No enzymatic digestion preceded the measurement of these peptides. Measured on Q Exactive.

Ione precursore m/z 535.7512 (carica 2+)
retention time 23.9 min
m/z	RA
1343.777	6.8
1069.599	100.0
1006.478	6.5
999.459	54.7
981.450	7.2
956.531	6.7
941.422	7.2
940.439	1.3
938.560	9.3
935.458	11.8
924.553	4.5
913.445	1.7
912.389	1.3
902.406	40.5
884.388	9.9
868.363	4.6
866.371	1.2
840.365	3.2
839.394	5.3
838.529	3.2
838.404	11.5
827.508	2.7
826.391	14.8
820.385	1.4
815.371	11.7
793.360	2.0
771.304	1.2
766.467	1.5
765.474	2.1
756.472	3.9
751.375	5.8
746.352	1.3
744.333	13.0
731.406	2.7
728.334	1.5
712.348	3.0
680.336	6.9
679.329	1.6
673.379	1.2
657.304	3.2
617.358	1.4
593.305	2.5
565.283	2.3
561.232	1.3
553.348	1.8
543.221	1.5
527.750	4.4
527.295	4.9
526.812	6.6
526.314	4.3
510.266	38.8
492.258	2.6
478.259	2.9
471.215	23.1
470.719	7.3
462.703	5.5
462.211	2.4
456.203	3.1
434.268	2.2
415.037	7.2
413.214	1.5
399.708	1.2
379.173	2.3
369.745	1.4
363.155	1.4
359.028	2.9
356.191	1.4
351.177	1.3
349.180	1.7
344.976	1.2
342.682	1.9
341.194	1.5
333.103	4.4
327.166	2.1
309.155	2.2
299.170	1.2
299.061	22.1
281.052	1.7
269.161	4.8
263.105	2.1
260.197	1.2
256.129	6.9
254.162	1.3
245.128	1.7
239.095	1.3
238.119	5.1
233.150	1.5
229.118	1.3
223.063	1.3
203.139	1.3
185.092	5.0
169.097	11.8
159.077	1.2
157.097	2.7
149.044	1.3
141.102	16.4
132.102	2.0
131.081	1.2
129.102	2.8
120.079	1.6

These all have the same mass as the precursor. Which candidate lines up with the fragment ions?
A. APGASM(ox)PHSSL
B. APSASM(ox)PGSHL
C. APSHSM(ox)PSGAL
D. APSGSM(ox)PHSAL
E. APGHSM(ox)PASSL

Answer: B

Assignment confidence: very strong
Annotated peaks: 132.102 [y1+], 269.161 [y2+], 356.191 [y3+], 413.214 [y4+], 510.266 [y5+], 657.304 [y6+], 744.333 [y7+], 815.371 [y8+], 902.406 [y9+], 999.459 [y10+], 169.097 [b2+], 256.129 [b3+], 327.166 [b4+], 561.232 [b6+], 492.258 [y5-H2O+], 593.305 [y6-CH4SO+], 680.336 [y7-CH4SO+], 751.375 [y8-CH4SO+], 838.404 [y9-CH4SO+], 884.388 [y9-H2O+], 935.458 [y10-CH4SO+], 981.450 [y10-H2O+], 238.119 [b3-H2O+], 309.155 [b4-H2O+], 543.221 [b6-H2O+], 141.102 [a2+], 299.170 [a4+], 379.173 [internal PGSH]
Likely interfering peptide: SPRHSFNNL (2+), giving 185.092 [b2+], 341.194 [b3+], 565.283 [b5+], 712.348 [b6+], 826.391 [b7+], 940.439 [b8+]